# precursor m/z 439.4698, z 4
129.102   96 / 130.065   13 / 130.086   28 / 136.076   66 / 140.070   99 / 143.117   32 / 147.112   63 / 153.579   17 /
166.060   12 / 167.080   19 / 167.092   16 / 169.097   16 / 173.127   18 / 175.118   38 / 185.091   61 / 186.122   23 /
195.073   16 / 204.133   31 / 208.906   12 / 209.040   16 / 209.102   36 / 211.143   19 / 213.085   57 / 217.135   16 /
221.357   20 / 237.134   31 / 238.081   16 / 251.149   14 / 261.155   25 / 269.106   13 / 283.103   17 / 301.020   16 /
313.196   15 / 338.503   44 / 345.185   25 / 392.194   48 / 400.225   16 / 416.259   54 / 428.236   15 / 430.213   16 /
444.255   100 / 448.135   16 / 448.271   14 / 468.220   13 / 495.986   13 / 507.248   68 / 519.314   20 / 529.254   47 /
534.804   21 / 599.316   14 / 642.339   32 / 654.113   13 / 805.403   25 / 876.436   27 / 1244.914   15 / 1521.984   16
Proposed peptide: ETNQGLVHAYIHMGGK
Estimated confidence: high
Mods: none; Theoretical neutral mass: 1753.8570 Da; Intensity explained: 42%; Observed mass: 1753.850 Da
Fragment matches:
147.112: y1
204.133: y2
261.155: y3
392.194: y4
529.254: y5
642.339: y6
805.403: y7
876.436: y8
507.248: y9^2+
338.503: y9^3+
129.102: y1-H2O
130.086: y1-NH3
186.122: y2-H2O
430.213: y8-NH3^2+
213.085: b2-H2O
136.076: imm Y

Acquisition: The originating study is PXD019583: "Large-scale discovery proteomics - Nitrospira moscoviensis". Derived from Nitrospira moscoviensis. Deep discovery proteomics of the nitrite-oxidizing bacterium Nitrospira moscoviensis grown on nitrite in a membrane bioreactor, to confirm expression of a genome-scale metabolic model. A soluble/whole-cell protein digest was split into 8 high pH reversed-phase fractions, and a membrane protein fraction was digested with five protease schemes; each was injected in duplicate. Recorded for this sample: run type: fraction series; strain: M-1; genome: NZ_CP011801.1; material: cells; medium: NOB mineral salts medium with nitrite; setting: membrane bioreactor, steady state; extract: soluble protein fraction, high pH reversed-phase fractionated; fraction: high pH fraction 6. Digested with trypsin. Which instrument? Q Exactive.